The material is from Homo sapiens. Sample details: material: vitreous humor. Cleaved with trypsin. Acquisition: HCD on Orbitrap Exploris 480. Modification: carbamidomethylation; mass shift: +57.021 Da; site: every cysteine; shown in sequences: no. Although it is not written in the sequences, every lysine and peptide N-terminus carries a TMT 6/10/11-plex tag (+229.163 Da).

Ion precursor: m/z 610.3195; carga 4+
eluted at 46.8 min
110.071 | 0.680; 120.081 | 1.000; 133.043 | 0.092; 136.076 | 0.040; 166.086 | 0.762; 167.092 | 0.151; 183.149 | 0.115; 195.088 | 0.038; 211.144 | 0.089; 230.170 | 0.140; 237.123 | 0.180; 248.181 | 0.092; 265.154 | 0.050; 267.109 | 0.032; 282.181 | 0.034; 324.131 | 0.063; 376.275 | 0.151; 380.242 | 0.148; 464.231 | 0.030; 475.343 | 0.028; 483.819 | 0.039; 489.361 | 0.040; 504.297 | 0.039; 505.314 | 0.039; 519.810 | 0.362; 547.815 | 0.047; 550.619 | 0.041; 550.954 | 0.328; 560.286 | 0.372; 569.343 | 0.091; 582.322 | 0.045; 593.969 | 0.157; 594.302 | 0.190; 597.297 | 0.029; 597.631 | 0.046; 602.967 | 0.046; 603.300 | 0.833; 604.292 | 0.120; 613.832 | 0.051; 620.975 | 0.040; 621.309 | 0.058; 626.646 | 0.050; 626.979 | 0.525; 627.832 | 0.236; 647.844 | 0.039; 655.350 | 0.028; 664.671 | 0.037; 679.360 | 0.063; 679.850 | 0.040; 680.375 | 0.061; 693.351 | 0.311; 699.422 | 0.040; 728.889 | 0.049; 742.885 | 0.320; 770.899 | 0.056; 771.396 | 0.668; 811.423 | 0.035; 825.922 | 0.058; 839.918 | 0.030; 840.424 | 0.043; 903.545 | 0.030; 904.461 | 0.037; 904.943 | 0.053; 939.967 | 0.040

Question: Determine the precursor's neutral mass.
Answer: The expression (m/z − 1.00728) × 4 evaluates to 2437.249 Da.

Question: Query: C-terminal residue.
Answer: F, that is, phenylalanine.

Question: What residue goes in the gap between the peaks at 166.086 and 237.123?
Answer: It works out to 71.037, which fits alanine (A) (residue mass 71.037).

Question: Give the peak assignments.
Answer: y1 +F = 166.086, y2 +A = 237.123, b3++ +KGD = 380.242, b5++ +TF = 504.297, b6++ +S = 547.815, b7++ +C = 627.832, b8++ +M = 693.351, b9++ +V = 742.885, b10++ +G = 771.396, b11++ +H = 839.918, b11+++ = 560.286, b12+++ +E = 603.300, b13++ +A = 939.967, b13+++ = 626.979, b14+++ +L = 664.671, int GH-CO = 167.092, int LP-CO = 183.149, int GH = 195.088, int LP = 211.144, int HE = 267.109, int ALP = 282.181, int GHE = 324.131, immonium H = 110.071, immonium F = 120.081, immonium C(cam) = 133.043, intact tag = 230.170, b11++ M+1 = 840.424

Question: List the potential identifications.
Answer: KGDTFSCMVGHEALPLAF
How sure: 99%

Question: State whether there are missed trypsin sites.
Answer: The sequence shows 1: after K1.

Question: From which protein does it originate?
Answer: Immunoglobulin heavy constant alpha 1 (IGHA1, P01876), residues 307 to 324.

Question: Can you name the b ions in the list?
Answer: b3, b5, b6, b7, b8, b9, b10, b11, b12, b13 and b14.

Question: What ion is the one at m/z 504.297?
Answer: Ion: b5++. m/z: 504.297. Corresponds to the first 5 residues (KGDTF), charge 2+.